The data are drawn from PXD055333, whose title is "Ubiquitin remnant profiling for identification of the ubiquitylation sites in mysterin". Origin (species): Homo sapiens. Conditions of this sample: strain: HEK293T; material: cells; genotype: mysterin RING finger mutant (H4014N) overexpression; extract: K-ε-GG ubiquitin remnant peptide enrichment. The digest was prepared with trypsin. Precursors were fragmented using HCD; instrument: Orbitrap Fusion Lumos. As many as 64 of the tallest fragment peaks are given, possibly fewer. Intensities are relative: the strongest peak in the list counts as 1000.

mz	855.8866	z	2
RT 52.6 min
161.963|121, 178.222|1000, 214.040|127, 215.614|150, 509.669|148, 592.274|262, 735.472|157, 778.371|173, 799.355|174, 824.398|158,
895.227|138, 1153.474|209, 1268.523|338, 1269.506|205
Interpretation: ISK(gg)DMEDSVGLDC(cam)K
Match probability: 90%
Mods: a diglycine remnant of ubiquitin on K3 and carbamidomethylation on C13; Formula: C68H115N19O28S2; Matched intensity: 34%; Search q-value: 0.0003; From protein: Vang-like protein 1 (VANGL1, Q8TAA9); Residues: 95-108; Organism: Homo sapiens; Stretches of unproven order: S2-K3, M5-D7, S8-V9, G10-K14
Annotation: 592.274 = y(5); 778.371 = y(7); 799.355 = y(13)^2+; 1153.474 = y(10); 1268.523 = y(11)